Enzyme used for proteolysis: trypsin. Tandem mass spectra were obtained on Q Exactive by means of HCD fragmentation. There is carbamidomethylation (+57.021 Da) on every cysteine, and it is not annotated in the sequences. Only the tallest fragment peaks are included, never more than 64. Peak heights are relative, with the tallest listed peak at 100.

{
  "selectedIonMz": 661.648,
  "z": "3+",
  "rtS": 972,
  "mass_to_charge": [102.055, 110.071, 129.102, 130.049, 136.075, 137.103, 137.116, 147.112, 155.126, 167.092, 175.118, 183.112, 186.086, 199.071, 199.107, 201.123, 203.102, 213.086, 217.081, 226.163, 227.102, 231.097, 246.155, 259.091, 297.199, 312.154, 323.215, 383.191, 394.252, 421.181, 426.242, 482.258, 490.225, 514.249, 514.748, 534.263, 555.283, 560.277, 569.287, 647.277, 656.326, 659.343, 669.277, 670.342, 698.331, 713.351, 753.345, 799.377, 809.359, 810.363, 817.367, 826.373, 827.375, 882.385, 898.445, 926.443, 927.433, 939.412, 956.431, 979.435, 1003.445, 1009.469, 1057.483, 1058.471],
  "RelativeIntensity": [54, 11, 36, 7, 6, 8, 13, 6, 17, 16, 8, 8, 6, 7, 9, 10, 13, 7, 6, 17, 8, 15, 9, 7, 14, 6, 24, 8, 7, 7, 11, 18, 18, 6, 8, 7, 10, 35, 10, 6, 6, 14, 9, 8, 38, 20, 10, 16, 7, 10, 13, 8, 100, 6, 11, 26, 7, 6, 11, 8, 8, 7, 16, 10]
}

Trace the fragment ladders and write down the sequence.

For the precursor at m/z 661.648 in charge state 3+, the neutral mass is 1981.922 Da.

Start at 19.018 (water plus a proton) and follow the y series from the C-terminus:
y1 155.126: +136.108 = K(+8.01)
y2 226.163: +71.037 = A
y3 297.199: +71.036 = A
y4 426.242: +129.043 = E
y5 555.283: +129.041 = E
y6 656.326: +101.043 = T
y7 713.351: +57.025 = G
y9 956.431: +243.080 = a gap consistent with D + Q, or E + N
y10 1057.483: +101.052 = T
Spacing between the final y ion and MH+: 925.45 = unidentified residues

b series, read from the N-terminus, beginning at a proton (1.007):
b(n) 383.191: +382.184 = unidentified residues
b(n) 482.258: +99.067 = V
b(n) 569.287: +87.029 = S
b(n) 698.331: +129.044 = E
b(n) 827.375: +129.044 = E
b(n) 926.443: +99.068 = V

Sequence with mass gaps: {382.184}VSEEVT{243.080}GTEEAAK[+8.0142].

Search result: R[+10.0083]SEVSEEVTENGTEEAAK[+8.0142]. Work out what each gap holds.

382.184 Da is R[+10.0083]SE, whose residues add up to 382.184.
243.080 Da is EN, whose residues add up to 243.086.
Whole peptide: calculated 1981.920 Da, measured 1981.922.

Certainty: 0.99
Peaks accounted for:
155.126: y1
226.163: y2
297.199: y3
426.242: y4
555.283: y5
656.326: y6
713.351: y7
956.431: y9
1057.483: y10
383.191: b3
482.258: b4
569.287: b5
698.331: b6
827.375: b7
926.443: b8
514.249: b9^2+
137.116: y1-18
939.412: y9-17
809.359: b7-18
1009.469: b9-18
799.377: a7
898.445: a8
183.112: internal-VT-18
199.071: internal-SE-18
201.123: internal-VT
203.102: internal-TE-28
213.086: internal-TE-18
217.081: internal-SE
231.097: internal-TE
259.091: internal-EE
102.055: imm. E